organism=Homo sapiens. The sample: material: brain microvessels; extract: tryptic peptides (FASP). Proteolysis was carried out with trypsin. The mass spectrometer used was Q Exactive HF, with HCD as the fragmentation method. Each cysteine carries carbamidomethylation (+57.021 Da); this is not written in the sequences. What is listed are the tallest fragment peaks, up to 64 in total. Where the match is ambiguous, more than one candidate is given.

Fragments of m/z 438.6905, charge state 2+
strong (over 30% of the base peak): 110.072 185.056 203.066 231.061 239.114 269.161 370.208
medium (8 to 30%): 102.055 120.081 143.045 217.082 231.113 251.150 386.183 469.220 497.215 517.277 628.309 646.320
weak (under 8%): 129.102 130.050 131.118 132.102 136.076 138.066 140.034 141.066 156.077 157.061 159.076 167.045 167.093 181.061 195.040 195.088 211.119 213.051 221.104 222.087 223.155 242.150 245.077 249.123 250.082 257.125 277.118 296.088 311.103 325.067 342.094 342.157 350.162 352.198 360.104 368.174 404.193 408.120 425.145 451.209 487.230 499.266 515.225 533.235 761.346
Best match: DDEFTHL [99%]
Modified residues: none; Precursor mass error: +0.4 ppm; Share of listed intensity explained: 67%; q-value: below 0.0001; Source protein: Calreticulin (CALR, P27797); Residues: 165-171; Organism: Homo sapiens; Order taken from the database: none
Interpreted peaks: 269.161 (y2), 110.072 (Imm-H), 203.066 (a2), 231.061 (b2), 370.208 (y3), 239.114 (internal-TH), 517.277 (y4), 102.055 (Imm-E), 628.309 (y5-H2O), 120.081 (Imm-F), 251.150 (y2-H2O), 386.183 (internal-FTH), 646.320 (y5), 217.082 (internal-DE-CO), 231.113 (internal-FT-H2O), 213.051 (b2-H2O), 352.198 (y3-H2O), 515.225 (internal-EFTH), 211.119 (internal-TH-CO), 368.174 (internal-FTH-H2O), 245.077 (internal-DE), 132.102 (y1), 360.104 (b3), 221.104 (internal-TH-H2O), 499.266 (y4-H2O), 342.094 (b3-H2O), 249.123 (internal-FT), 761.346 (y6), 277.118 (internal-EF)